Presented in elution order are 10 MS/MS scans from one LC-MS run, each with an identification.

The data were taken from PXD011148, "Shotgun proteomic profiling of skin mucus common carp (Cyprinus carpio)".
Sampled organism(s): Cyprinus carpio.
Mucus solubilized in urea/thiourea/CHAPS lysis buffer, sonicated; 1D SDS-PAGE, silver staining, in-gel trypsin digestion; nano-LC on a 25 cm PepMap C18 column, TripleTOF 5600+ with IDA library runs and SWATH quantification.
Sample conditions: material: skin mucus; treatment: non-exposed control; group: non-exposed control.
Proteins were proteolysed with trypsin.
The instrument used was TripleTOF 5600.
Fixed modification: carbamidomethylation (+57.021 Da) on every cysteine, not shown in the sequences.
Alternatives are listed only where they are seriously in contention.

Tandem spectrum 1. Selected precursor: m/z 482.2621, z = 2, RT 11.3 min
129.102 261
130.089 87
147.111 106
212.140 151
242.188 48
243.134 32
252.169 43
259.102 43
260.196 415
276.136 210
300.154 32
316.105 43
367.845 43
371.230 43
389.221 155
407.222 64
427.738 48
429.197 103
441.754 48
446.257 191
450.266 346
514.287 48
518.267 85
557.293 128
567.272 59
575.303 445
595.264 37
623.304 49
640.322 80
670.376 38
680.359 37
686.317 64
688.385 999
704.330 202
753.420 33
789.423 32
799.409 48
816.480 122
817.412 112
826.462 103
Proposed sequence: M[Oxidation]KLEGELK
Assignment confidence: high
Mods: oxidation on M1
Bond coverage: 6 of 7
Labelled peaks:
147.111 y1
260.196 y2
446.257 y4
575.303 y5
688.385 y6
816.480 y7
276.136 b2
389.221 b3
518.267 b4
704.330 b6
817.412 b7
129.102 y1-H2O
242.188 y2-H2O
371.230 y3-H2O
557.293 y5-H2O
670.376 y6-H2O
212.140 b2-CH4SO
686.317 b6-H2O
799.409 b7-H2O
450.266 precursor-CH4SO^2
243.134 int LE
300.154 int LEG
429.197 int LEGE

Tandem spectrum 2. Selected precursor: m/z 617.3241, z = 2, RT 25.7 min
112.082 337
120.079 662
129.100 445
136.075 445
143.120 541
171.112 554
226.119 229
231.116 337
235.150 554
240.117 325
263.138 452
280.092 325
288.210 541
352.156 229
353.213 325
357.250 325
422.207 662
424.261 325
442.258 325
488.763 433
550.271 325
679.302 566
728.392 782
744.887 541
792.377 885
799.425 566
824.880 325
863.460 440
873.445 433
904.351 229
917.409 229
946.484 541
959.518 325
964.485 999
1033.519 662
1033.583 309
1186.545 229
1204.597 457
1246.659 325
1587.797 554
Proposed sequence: AVVTAIEQAM[Oxidation]GK
Assignment confidence: fairly high
Mods: oxidation on M10
Bond coverage: 6 of 11
Source protein: Selenoprotein W-like (A0A8C2E646)
Position in protein: 75-86
Labelled peaks:
422.207 y4
550.271 y5
679.302 y6
792.377 y7
964.485 y9
171.112 b2
442.258 b5
129.100 y1-H2O
728.392 y7-CH4SO
799.425 y8-CH4SO
946.484 y9-H2O
353.213 b4-H2O
424.261 b5-H2O
143.120 a2

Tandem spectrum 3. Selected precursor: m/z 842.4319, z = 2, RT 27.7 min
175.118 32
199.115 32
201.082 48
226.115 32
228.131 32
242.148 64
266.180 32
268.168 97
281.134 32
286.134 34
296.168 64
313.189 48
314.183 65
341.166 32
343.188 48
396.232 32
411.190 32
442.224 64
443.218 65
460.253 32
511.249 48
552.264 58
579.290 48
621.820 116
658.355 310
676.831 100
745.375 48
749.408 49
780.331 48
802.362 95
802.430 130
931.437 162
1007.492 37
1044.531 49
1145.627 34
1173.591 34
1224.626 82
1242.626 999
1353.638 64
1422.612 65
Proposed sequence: EAIQPTLEGSPTGGQAK
Assignment confidence: fairly high
Mods: none
Bond coverage: 6 of 16
Source protein: Uncharacterized LOC109058446 (apoa2, A0A8C2GIT7)
Position in protein: 73-89
Labelled peaks:
460.253 y5
658.355 y7
745.375 y8
931.437 y10
1044.531 y11
1242.626 y13
621.820 y13^2
442.224 b4
1224.626 b12
443.218 y5-NH3
1353.638 y14-NH3
676.831 y14-H2O^2
242.148 int IQ
313.189 int AIQ

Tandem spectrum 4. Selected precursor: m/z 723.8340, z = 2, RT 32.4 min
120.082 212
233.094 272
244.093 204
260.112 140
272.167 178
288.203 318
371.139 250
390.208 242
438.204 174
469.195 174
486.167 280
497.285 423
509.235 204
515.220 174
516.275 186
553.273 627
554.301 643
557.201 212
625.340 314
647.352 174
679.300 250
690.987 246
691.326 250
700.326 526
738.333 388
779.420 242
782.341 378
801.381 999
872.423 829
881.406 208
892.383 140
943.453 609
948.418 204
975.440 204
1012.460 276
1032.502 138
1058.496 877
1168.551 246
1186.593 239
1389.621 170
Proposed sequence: GTLYMVSDAAGSM[Oxidation]K
Assignment confidence: fairly high
Mods: oxidation on M13
Bond coverage: 6 of 13
Labelled peaks:
438.204 y4
509.235 y5
782.341 y8
881.406 y9
1012.460 y10
1389.621 y13

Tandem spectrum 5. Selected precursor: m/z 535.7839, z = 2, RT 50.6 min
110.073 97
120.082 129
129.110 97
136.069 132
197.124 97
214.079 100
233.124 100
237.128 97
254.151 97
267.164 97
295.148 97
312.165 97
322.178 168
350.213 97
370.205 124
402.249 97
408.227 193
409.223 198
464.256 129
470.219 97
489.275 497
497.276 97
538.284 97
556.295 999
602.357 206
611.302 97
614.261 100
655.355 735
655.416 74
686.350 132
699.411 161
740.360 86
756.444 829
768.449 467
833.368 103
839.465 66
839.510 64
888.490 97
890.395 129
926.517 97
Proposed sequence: GSSALVFFSR
Assignment confidence: high
Mods: none
Bond coverage: 6 of 9
Labelled peaks:
409.223 y3
556.295 y4
655.355 y5
768.449 y6
839.465 y7
926.517 y8
538.284 y4-H2O
214.079 b3-H2O
497.276 b6-H2O
120.082 imm F

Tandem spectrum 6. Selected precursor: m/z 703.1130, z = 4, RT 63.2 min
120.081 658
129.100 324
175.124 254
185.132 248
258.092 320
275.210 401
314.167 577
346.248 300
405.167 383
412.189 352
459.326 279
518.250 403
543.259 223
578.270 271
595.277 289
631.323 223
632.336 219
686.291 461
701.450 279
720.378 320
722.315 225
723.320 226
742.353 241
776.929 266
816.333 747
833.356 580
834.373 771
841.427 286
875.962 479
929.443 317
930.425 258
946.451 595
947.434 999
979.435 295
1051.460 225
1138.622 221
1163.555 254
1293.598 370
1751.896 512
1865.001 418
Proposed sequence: IGGSNPCFIIAEIGQNHQGDIEIAKK
Assignment confidence: fairly high
Mods: only the fixed ones
Bond coverage: 9 of 25
Labelled peaks:
275.210 y2
346.248 y3
459.326 y4
701.450 y6
1138.622 y10
875.962 y16^2
686.291 b7
833.356 b8
946.451 b9
412.189 b5-NH3
816.333 b8-NH3
120.081 imm F

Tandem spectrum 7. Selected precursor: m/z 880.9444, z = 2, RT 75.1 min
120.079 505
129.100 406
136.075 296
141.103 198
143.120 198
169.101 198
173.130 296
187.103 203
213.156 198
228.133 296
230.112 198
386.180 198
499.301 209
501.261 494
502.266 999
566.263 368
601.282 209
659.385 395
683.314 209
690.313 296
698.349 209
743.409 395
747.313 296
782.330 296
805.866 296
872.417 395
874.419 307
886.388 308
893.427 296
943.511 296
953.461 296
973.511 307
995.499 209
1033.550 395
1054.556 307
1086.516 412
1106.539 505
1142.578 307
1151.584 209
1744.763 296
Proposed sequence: [Gln->pyro-Glu]-QASVSYAQSLLGAPETR
Assignment confidence: fairly high
Mods: cyclisation to pyroglutamate on the N-terminus
Bond coverage: 4 of 16
Labelled peaks:
502.266 y4
743.409 y7
943.511 y9
690.313 b7
1054.556 y10-NH3
872.417 precursor-NH3^2
136.075 imm Y

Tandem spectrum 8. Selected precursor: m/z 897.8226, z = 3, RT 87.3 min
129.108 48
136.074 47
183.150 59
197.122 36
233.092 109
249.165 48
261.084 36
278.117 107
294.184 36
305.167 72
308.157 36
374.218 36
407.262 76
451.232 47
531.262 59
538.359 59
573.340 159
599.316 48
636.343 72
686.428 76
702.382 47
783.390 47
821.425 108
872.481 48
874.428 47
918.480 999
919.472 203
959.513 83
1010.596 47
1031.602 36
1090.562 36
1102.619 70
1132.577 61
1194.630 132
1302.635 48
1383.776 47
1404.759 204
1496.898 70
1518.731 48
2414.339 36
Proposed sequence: YNPLTLIQTDKPIYIPGQTVNFR
Assignment confidence: fairly high
Mods: none
Bond coverage: 8 of 22
Labelled peaks:
636.343 y5
821.425 y7
918.480 y8
1194.630 y10
1404.759 y12
1102.619 y19^2
2414.339 y21
278.117 b2
702.382 b6
305.167 y2-NH3
451.232 y8-NH3^2
261.084 b2-NH3
538.359 int PLTLI
136.074 imm Y

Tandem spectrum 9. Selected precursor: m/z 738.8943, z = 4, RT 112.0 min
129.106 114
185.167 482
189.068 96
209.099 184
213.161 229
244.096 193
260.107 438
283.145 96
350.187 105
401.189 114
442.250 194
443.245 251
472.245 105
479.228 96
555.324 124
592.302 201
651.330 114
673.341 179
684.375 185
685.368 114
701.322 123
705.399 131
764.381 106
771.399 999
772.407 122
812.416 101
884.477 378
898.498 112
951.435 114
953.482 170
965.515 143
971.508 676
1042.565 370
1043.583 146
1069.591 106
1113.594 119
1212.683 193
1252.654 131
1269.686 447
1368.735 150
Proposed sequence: VIMGAVGDAVSKIDDLVGGLASLSELHASK
Assignment confidence: fairly high
Mods: none
Bond coverage: 9 of 29
Labelled peaks:
555.324 y5
684.375 y6
771.399 y7
884.477 y8
971.508 y9
1042.565 y10
1269.686 y13
1368.735 y14
213.161 b2
1252.654 y13-NH3
185.167 a2
189.068 int MG
260.107 int MGA
772.407 y7 M+1

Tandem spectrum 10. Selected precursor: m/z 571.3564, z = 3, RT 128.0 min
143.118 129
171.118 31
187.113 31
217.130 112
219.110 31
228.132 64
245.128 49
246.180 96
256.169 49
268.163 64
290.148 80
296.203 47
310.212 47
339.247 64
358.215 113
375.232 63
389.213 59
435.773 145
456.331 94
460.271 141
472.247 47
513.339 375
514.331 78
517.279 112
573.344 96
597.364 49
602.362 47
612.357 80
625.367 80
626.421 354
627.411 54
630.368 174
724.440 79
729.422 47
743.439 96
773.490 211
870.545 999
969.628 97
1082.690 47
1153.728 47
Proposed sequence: GLGIFAAIVPFIGPIVK
Assignment confidence: high
Mods: none
Bond coverage: 9 of 16
Source protein: Uncharacterized protein LOC122136657 (LOC122136657, A0A9Q9ZX07)
Position in protein: 200-216
Labelled peaks:
246.180 y2
513.339 y5
626.421 y6
773.490 y7
870.545 y8
435.773 y8^2
969.628 y9
1082.690 y10
1153.728 y11
228.132 b3
630.368 b7
743.439 b8
612.357 b7-H2O
143.118 a2
602.362 a7
219.110 int FA
245.128 int PF
268.163 int IGP
290.148 int FAA
310.212 int IVP
389.213 int GIFA
625.367 int PFIGPI